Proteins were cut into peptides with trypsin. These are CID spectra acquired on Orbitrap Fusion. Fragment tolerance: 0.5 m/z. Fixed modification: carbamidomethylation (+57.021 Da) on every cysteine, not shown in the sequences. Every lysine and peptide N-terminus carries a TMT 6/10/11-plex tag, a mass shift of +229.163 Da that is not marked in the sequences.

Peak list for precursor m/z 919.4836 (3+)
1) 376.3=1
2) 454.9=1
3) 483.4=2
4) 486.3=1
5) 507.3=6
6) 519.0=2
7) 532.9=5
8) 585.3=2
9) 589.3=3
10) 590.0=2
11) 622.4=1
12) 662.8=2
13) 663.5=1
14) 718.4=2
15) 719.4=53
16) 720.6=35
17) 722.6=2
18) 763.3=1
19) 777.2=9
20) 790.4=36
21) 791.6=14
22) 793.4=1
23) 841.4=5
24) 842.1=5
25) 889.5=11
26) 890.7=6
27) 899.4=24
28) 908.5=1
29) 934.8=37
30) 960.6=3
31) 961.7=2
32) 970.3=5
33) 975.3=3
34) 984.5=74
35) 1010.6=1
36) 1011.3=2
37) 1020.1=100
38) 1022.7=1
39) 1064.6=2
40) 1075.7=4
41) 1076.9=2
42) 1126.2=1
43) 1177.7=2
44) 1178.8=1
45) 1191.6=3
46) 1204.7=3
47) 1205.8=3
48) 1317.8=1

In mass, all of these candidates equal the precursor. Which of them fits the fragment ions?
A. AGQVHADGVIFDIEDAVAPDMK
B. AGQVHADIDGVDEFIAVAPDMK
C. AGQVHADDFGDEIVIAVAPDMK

AGQVHADGVIFDIEDAVAPDMK, listed as A. Matching the b and y ions to the spectrum gives 28 for A, 17 for B and 17 for C.

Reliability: almost certain, 99%
Labelled peaks: 507.3 [y2] | 719.4 [y4] | 889.5 [y6] | 960.6 [y7] | 1075.7 [y8] | 1204.7 [y9] | 1064.6 [b9] | 532.9 [b9^2] | 589.3 [b10^2] | 777.2 [b13^2] | 841.4 [b14^2] | 899.4 [b15^2] | 934.8 [b16^2] | 984.5 [b17^2] | 975.3 [b17-H2O^2] | 790.4 [y5 or y12^2] | 890.7 [y6 iso1] | 961.7 [y7 iso1] | 1076.9 [y8 iso1]